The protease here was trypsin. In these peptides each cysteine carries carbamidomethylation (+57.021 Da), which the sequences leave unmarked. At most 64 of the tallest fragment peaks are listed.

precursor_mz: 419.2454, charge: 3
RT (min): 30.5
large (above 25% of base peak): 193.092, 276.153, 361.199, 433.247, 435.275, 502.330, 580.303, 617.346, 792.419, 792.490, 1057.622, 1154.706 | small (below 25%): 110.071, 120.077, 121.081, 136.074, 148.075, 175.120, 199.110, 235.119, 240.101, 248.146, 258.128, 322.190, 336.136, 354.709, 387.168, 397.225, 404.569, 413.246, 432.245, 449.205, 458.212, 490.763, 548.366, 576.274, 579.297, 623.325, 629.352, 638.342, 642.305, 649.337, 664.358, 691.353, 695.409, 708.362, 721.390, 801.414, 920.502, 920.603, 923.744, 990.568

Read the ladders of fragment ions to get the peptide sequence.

The precursor ion (m/z 419.2454, charge 3+) has a neutral mass of 1254.714 Da.

y series, C-terminal end first, starting from the mass of water plus a proton (19.018):
y1 175.120: +156.102 = R
y2 322.190: +147.070 = F
y3 435.275: +113.085 = L/I
y4 548.366: +113.091 = L/I
y6 792.490: +244.124 = a gap that may be F + P, or L/I + M (this step gives no order)
y7 920.603: +128.113 = K
y9 1154.706: +234.103 = a gap that may be A + Y, or F + S, or H + P (this step gives no order)
Spacing between the final y ion and MH+: 101.02 = T

That gives T{234.103}K{244.124}LLFR; these steps do not settle the rest. L = Leu or Ile.

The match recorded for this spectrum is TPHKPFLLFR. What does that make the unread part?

- PH: calculated 234.112, observed 234.103
- PF: calculated 244.121, observed 244.124
Peptide mass: 1254.724 Da (calculated).

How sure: 99%
Matched peaks: immonium H = 110.07, y1 = 175.12, b2 = 199.11, y2 = 322.19, b6^2 = 354.71, precursor-H2O^3 = 413.25, y3 = 435.28, y4 = 548.37, b6-NH3 = 691.35, y5 = 695.41, b6 = 708.36, y6 = 792.49, y7 = 920.60, y8 = 1057.62, y9 = 1154.71